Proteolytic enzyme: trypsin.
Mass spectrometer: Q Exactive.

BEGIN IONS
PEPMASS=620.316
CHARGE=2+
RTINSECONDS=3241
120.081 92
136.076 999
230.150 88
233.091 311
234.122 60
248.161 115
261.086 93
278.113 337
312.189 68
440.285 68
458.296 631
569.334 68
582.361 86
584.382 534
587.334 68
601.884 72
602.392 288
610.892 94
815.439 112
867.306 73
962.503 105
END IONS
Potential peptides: {"YNFDIEPLTK": "secure"}
Calculated monoisotopic mass: 1238.6183 Da | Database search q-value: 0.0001 | From protein: Uncharacterized protein (AFUA_1G13670, E9R0F1) | Location: 99-108 | Observed mass: 1238.617 Da | Specificity: one end was not made by the enzyme | Stretches of unproven order: Y1-N2, D4-I5, P7-L8, T9-K10
Assignments:
120.081	imm(F)
136.076	imm(Y)
230.150	y2-H2O
248.161	y2
261.086	b2-NH3
278.113	b2
312.189	int PLT
440.285	y4-H2O
458.296	y4
569.334	y5-H2O
587.334	y5
815.439	y7
962.503	y8